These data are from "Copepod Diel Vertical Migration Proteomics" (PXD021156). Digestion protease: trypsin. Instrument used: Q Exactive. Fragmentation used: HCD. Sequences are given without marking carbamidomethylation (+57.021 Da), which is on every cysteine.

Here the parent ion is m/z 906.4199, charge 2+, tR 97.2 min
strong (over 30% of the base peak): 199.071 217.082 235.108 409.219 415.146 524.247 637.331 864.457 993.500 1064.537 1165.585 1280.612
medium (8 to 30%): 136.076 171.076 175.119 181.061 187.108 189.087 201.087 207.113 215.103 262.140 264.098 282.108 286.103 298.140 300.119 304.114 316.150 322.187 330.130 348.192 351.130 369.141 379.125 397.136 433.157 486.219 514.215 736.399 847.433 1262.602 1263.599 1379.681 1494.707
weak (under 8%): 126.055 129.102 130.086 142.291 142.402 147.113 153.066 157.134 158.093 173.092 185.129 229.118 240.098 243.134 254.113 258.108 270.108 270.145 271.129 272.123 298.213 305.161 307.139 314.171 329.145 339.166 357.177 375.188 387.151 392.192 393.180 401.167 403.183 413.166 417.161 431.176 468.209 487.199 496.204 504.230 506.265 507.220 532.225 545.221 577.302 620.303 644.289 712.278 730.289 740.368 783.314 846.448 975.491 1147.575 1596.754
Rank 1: ESTDVDTAEQVIDSFR (high)
Mods: none | Chemical formula: C75H118N20O32 | Calculated mass: 1810.8221 Da | Precursor error: +1.7 ppm | Matched intensity: 76% | Bond coverage: 14 of 15 | Residues whose order the peaks leave open: E1-S2
What each peak is: 158.093 = y1-NH3, 173.092 = int TA, 175.119 = y1, 187.108 = int DV-CO, 189.087 = a2, 199.071 = b2-H2O, 201.087 = int AE, 207.113 = int SF-CO, 215.103 = int DV, 217.082 = b2, 229.118 = int ID, 235.108 = int SF, 240.098 = int EQ-H2O, 258.108 = int EQ, 286.103 = int STD-H2O, 298.140 = int TDV-H2O, 300.119 = b3-H2O, 304.114 = int STD, 305.161 = y2-NH3, 316.150 = int TDV, 322.187 = y2, 329.145 = int AEQ, 330.130 = int DVD, 339.166 = int EQV-H2O, 357.177 = int EQV, 392.192 = y3-NH3, 403.183 = int STDV, 409.219 = y3, 415.146 = b4-H2O, 417.161 = int DTAE, 431.176 = int TDVD, 433.157 = b4, 504.230 = a5, 507.220 = y4-NH3, 514.215 = b5-H2O, 524.247 = y4, 532.225 = b5, 620.303 = y5-NH3, 637.331 = y5, 730.289 = b7-H2O, 736.399 = y6, 846.448 = y7-H2O, 847.433 = y7-NH3, 864.457 = y7, 975.491 = y8-H2O, 993.500 = y8, 1064.537 = y9, 1147.575 = y10-H2O, 1165.585 = y10, 1262.602 = y11-H2O, 1263.599 = y11-H2O+i, 1280.612 = y11, 1379.681 = y12, 1494.707 = y13